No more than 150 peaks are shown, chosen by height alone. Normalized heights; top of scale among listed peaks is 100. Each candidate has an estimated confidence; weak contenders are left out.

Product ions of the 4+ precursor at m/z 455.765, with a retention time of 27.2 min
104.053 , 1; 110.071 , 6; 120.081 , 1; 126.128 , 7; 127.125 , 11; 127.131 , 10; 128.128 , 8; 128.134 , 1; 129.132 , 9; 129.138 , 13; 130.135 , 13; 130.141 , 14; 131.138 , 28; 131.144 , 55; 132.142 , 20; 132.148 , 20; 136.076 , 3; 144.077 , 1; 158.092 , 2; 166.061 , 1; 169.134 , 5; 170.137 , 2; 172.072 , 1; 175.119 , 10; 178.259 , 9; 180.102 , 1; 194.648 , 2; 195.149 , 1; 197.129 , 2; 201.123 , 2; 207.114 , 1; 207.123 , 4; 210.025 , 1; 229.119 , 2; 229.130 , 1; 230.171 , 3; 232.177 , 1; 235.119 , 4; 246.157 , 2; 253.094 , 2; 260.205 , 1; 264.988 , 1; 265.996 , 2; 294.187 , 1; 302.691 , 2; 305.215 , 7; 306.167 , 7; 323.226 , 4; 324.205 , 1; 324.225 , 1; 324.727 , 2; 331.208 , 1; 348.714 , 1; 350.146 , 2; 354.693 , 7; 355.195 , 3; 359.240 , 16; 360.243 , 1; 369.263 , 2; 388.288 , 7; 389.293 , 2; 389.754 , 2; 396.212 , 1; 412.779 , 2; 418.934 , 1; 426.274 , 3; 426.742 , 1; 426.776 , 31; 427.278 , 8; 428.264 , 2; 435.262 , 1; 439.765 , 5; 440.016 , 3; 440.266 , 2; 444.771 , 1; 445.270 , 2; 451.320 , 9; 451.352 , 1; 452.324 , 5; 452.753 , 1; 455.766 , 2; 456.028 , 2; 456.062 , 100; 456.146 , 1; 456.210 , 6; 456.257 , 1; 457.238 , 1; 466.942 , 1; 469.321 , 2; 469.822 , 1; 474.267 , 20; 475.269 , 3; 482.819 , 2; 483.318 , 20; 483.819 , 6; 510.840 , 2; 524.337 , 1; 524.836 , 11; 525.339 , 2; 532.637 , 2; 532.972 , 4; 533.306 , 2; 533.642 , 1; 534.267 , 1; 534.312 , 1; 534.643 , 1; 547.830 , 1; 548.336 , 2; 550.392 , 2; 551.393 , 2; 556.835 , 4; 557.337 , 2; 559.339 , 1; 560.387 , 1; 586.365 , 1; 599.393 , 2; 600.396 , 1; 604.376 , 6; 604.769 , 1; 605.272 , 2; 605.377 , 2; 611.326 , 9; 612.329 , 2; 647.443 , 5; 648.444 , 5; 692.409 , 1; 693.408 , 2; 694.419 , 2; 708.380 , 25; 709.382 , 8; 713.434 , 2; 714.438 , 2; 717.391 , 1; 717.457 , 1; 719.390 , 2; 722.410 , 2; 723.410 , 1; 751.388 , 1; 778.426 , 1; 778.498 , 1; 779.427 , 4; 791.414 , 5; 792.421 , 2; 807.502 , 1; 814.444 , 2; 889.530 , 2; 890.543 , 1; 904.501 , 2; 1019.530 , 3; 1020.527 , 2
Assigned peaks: 175.119 y1, 246.157 y2, 359.240 y3, 474.267 y4, 611.326 y5, 306.167 y5++, 708.380 y6, 354.693 y6++, 369.263 b1++, 426.776 b2++, 483.318 b3++, 556.835 b4++, 158.092 y1-NH3, 229.130 y2-NH3, 456.257 y4-H2O, 791.414 y7-CH4SO, 904.501 y8-CH4SO, 1019.530 y9-CH4SO, 547.830 b4-H2O++, 779.427 b8-NH3++, 439.765 p-CH4SO++++, 455.766 p++++, 201.123 internal DL-CO, 207.123 internal PH-CO, 229.119 internal DL, 235.119 internal PH, 253.094 internal HD, 350.146 internal PHD, 534.267 internal PHDLA, 104.053 imm. M, 110.071 imm. H, 305.215 intact tag, 126.128 reporter ion, 127.125 reporter ion, 127.131 reporter ion, 128.128 reporter ion, 128.134 reporter ion, 129.132 reporter ion, 129.138 reporter ion, 130.135 reporter ion, 130.141 reporter ion, 131.138 reporter ion, 131.144 reporter ion, 132.142 reporter ion, 132.148 reporter ion, 355.195 y6++ isotope, 360.243 y3 isotope, 427.278 b2++ isotope, 440.016 p-CH4SO++++ isotope, 440.266 p-CH4SO++++ 2nd isotope, 475.269 y4 isotope, 483.819 b3++ isotope, 557.337 b4++ isotope, 612.329 y5 isotope, 709.382 y6 isotope, 792.421 y7-CH4SO isotope, 1020.527 y9-CH4SO isotope
Candidates, best first:
1. (tmtpro)-K(tmtpro)DLM(ox)PHDLAR - very strong, 99%
Calculated monoisotopic mass: 1819.0271 Da
Backbone bonds with an ion: 9 of 9
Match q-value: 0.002
Protein match: Trifunctional enzyme subunit beta, mitochondrial (Hadhb, Q99JY0)
Position in protein: 73-82
Termini: one end was not made by the enzyme
Order not fixed by the main ion series: none

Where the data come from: Derived from Mus musculus. Sample conditions: material: heart. The proteins underwent trypsin digestion. Instrument: Orbitrap Fusion Lumos, HCD.